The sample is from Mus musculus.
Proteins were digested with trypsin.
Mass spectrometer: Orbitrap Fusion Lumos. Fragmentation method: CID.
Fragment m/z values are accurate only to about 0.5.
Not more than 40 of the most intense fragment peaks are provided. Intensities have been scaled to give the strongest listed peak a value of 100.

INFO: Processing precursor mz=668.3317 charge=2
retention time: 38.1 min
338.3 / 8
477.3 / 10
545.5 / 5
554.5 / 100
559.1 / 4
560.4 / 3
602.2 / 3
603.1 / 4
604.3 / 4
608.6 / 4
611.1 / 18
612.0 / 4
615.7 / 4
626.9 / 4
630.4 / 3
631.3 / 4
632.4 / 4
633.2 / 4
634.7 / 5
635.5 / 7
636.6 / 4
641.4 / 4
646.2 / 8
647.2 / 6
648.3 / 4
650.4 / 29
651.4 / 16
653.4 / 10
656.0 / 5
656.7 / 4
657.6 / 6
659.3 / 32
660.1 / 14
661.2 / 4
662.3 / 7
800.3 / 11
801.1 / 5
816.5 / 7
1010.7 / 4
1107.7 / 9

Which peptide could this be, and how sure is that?
DLPGHYYETLK
Reliability: 0.99
Not ruled out: nothing close

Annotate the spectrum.
653.4 [y5], 816.5 [y6], 477.3 [y7^2+], 1010.7 [y8], 1107.7 [y9], 554.5 [y9^2+], 611.1 [y10^2+], 635.5 [y5-H2O], 659.3 [precursor-H2O^2+], 636.6 [y5-H2O isotope]